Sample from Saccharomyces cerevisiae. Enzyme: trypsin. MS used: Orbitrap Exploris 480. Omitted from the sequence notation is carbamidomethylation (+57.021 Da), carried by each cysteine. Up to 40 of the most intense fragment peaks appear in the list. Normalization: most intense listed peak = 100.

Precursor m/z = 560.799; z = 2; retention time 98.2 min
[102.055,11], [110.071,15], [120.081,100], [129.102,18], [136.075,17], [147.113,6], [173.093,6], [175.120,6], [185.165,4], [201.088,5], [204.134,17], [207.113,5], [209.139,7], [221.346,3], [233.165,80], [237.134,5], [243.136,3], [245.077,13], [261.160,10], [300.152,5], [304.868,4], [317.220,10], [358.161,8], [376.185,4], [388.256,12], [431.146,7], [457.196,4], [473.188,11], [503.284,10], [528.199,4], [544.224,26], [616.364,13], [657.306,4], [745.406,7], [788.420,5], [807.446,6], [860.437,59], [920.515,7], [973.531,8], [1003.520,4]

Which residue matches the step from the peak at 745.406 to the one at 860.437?
Peak-to-peak difference 115.031; matches aspartate (D), residue mass 115.027.

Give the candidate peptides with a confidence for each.
1. FIDEIDAIGK: 0.99

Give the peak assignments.
102.055 immonium E | 120.081 immonium F | 129.102 y1-H2O | 147.113 y1 | 204.134 y2 | 233.165 a2 | 243.136 y5-H2O++ | 245.077 DE internal | 261.160 b2 | 317.220 y3 | 358.161 IDE internal | 376.185 b3 | 388.256 y4 | 473.188 DEID internal | 503.284 y5 | 616.364 y6 | 745.406 y7 | 860.437 y8 | 973.531 y9

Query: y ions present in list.
y1, y2, y3, y4, y5, y6, y7, y8 and y9.

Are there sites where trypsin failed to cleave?
Count: 0.

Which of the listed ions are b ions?
b2 and b3.

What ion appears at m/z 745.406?
m/z 745.406, ion y7, the last 7 residues (EIDAIGK), charge 1+.